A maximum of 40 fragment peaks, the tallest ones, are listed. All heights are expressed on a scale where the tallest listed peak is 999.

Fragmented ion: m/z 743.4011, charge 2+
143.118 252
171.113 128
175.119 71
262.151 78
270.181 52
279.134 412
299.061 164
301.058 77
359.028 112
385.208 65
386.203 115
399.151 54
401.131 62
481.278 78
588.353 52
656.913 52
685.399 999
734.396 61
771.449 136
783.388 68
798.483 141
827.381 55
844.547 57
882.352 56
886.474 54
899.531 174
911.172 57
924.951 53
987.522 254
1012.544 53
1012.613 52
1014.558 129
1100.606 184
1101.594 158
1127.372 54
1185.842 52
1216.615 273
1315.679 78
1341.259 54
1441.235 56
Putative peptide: GIVDSDTLPLNVSR (0.99)
PTMs: none
Explained intensity: 53%
Protein match: Heat shock protein 90B (HSP90B, A0A220IUF1)
Residues whose order the peaks leave open: G1-I2, P9-V12
Peak assignments: y1 (175.119), y2 (262.151), y6 (685.399), y7 (798.483), y8 (899.531), y9 (1014.558), y10 (1101.594), y11 (1216.615), y12 (1315.679), b2 (171.113), b3 (270.181), b4 (385.208), b8-H2O (783.388), a2 (143.118), parent-H2O^2 (734.396)

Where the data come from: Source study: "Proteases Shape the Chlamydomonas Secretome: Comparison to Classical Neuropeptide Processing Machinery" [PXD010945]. The sample analysed here came from Chlamydomonas reinhardtii. Conditions of this sample: material: soluble secretome of mating gametes; extract: SDS-PAGE gel slice, tryptic digest. Protease used: trypsin. Tandem mass spectra were obtained on Orbitrap Fusion.